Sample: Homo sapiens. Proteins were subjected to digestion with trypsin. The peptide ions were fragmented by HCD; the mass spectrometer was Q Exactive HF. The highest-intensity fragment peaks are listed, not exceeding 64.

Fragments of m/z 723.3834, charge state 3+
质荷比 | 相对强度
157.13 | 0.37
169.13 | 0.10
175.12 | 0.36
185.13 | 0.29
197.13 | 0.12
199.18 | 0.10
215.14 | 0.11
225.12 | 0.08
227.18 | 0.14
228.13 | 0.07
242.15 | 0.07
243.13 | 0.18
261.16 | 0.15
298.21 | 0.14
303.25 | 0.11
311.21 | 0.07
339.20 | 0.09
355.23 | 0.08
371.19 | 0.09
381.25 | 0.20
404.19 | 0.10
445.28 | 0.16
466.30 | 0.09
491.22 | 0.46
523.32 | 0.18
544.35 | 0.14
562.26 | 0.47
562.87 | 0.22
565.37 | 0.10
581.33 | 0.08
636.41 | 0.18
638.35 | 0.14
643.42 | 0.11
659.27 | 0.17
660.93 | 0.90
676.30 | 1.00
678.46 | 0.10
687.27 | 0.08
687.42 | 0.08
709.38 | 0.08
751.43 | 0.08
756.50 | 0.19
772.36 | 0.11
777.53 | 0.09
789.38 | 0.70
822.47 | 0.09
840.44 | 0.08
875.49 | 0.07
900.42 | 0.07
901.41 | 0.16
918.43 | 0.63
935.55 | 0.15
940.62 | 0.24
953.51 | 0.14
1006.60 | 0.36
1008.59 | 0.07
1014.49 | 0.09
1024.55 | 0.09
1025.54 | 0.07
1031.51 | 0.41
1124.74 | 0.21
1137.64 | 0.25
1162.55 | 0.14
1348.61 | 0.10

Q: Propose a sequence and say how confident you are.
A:
* ALLGPALK(+56.03)DAMLELNASNDR 0.90

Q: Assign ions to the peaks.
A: {"y1": 175.12, "y3": 404.19, "y4": 491.22, "y5": 562.26, "y6": 676.30, "y7": 789.38, "y8": 918.43, "y9": 1031.51, "y10": 1162.55, "y12": 1348.61, "b2": 185.13, "b3": 298.21, "b4": 355.23, "b6": 523.32, "b7": 636.41, "b9": 935.55, "b10": 1006.60, "b11": 1137.64, "y6-NH3": 659.27, "y7-NH3": 772.36, "y8-H2O": 900.42, "y8-NH3": 901.41, "y9-NH3": 1014.49, "a2": 157.13, "internal-LL-CO": 199.18, "internal-LE-CO": 215.14, "internal-LE-H2O": 225.12, "internal-LL": 227.18, "internal-LN": 228.13, "internal-LE": 243.13, "internal-LGPA": 339.20, "internal-K(+56.03)DA": 371.19, "internal-LLGP": 381.25, "internal-PALK(+56.03)": 466.30, "internal-PALK(+56.03)D": 581.33}

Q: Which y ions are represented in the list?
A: y1, y3, y4, y5, y6, y7, y8, y9, y10 and y12.

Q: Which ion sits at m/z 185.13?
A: The peak at m/z 185.13 comes from b2, that is, the first 2 residues (AL), charge 1+.

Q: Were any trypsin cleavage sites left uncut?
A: Zero missed sites.